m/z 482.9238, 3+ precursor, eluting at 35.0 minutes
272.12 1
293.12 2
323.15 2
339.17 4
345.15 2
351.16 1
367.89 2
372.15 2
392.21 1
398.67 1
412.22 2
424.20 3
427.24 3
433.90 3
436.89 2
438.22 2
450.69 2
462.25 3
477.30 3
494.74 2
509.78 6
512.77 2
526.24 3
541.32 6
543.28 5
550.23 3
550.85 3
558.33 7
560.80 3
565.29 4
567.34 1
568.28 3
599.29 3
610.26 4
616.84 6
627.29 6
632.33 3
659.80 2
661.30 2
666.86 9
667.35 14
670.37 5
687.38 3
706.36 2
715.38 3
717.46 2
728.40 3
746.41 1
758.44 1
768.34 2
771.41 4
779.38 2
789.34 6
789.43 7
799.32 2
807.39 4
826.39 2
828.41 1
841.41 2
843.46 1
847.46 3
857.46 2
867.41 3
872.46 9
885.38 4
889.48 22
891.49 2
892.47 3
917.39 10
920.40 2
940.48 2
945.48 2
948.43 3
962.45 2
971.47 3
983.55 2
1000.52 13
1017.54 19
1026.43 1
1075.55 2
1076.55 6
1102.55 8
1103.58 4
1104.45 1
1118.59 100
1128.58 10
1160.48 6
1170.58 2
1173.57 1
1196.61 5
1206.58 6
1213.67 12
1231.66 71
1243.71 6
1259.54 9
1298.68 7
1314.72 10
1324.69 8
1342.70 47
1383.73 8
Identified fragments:
b4-H2O 412.22
y4-NH3 541.32
y11^2 666.86
y5-NH3 670.37
y5 687.38
y6-NH3 771.41
y7-NH3 872.46
y7 889.48
y8-NH3 1000.52
y8 1017.54
y9 1118.59
y10-H2O 1213.67
y10 1231.66
y11-H2O 1314.72
Potential peptides:
1. NTLTQTTENLRR (firm, 99%)
PTMs: none | Calculated mass: 1445.7587 Da | Error: -6.3 ppm | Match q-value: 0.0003 | Protein: Desmoplakin (DSP, P15924) | Location: 1414-1425 | Stretches of unproven order: E8-R12

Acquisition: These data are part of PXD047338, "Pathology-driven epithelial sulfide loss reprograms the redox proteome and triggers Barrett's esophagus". The biological material was derived from Homo sapiens. Sample details: material: esophageal biopsy. Digest: trypsin. The mass spectrometer was timsTOF Pro 2.